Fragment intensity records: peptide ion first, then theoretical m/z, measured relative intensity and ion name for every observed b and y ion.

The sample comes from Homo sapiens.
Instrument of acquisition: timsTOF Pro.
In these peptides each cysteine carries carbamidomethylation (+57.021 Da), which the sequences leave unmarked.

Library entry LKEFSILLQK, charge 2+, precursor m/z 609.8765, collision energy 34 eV
242.186 : 85 b2+
275.171 : 67 y2+
371.229 : 65 b3+
388.255 : 55 y3+
501.340 : 44 y4+
605.329 : 29 b5+
614.424 : 57 y5+
701.456 : 47 y6+
718.413 : 32 b6+
831.497 : 100 b7+
848.524 : 57 y7+
944.582 : 23 b8+
977.567 : 53 y8+

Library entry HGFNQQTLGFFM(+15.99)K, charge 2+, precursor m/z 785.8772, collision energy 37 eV
294.148 : 100 y2+
342.156 : 55 b3+
441.217 : 53 y3+
456.199 : 59 b4+
584.258 : 20 b5+
588.285 : 9 y4+
645.307 : 62 y5+
712.316 : 36 b6+
758.391 : 27 y6+
813.364 : 55 b7+
859.438 : 25 y7+
926.448 : 39 b8+
983.469 : 38 b9+
987.497 : 61 y8+
1115.555 : 28 y9+
1130.538 : 23 b10+
1277.606 : 34 b11+
1433.688 : 25 y12+

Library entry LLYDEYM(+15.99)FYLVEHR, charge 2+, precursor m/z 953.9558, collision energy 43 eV
312.178 : 51 y2+
441.220 : 100 y3+
505.266 : 26 b4+
540.289 : 82 y4+
634.308 : 56 b5+
653.373 : 69 y5+
797.372 : 14 b6+
816.436 : 38 y6+
944.407 : 34 b7+
963.505 : 45 y7+
1091.475 : 27 b8+
1110.540 : 40 y8+
1273.603 : 31 y9+

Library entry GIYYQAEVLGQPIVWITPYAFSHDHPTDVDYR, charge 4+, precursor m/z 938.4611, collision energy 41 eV
334.176 : 44 b3+
338.182 : 59 y2+
433.206 : 9 y7++
453.209 : 82 y3+
497.239 : 62 b4+
552.278 : 30 y4+
625.298 : 51 b5+
696.335 : 10 b6+
768.352 : 49 y6+
780.347 : 28 y13++
825.378 : 42 b7+
865.405 : 56 y7+
910.405 : 100 y15++
924.446 : 9 b8+
960.929 : 76 y16++
1017.471 : 50 y17++
1037.530 : 59 b9+
1110.511 : 57 y18++
1160.045 : 42 y19++
1265.114 : 51 y21++

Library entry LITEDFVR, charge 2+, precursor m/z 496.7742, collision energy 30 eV
274.187 : 33 y2+
421.256 : 51 y3+
536.283 : 28 y4+
572.293 : 28 b5+
665.325 : 30 y5+
766.373 : 100 y6+
879.457 : 26 y7+

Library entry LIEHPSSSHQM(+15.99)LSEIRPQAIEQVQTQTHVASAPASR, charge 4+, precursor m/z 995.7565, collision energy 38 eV
448.241 : 81 y9++
493.277 : 60 b4+
588.310 : 12 y6+
659.347 : 43 y7+
677.362 : 49 b6+
758.416 : 44 y8+
895.474 : 11 y9+
979.991 : 62 b17++
996.522 : 100 y10+